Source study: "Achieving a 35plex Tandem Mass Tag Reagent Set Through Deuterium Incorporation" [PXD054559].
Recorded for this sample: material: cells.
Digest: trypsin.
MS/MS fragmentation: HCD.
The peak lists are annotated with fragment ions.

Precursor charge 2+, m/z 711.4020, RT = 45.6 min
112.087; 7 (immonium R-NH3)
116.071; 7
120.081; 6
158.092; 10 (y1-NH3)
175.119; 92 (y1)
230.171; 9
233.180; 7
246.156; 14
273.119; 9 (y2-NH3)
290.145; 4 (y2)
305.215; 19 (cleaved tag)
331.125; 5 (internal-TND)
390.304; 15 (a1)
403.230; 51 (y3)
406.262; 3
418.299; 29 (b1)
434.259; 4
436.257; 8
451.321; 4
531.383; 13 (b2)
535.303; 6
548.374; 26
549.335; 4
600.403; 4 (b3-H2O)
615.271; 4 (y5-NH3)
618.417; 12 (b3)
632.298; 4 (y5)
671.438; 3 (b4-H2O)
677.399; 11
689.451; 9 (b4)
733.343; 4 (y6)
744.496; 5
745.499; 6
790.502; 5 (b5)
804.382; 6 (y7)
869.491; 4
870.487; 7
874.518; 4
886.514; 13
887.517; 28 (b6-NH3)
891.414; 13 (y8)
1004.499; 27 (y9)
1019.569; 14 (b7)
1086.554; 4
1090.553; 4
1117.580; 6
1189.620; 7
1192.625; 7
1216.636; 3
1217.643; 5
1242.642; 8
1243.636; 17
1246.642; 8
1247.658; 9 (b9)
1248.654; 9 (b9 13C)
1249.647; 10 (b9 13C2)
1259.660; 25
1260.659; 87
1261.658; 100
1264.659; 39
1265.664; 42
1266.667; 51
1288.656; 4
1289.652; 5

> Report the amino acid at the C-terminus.
That is arginine (R).

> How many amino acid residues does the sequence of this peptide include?
The peptide has 10 residues.

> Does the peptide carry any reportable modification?
Yes. Reportable: a TMTpro tag on the N-terminus.

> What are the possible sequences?
[TMTpro]-ILSATNDLDR, probability 0.99

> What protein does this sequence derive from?
Mediator of RNA polymerase II transcription subunit 16 (MED16, Q9Y2X0), residues 341 to 350.

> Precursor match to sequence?
The mass error is +3.4 ppm, as the calculated m/z is 711.3996.

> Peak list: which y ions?
y1, y2, y3, y5, y6, y7, y8 and y9.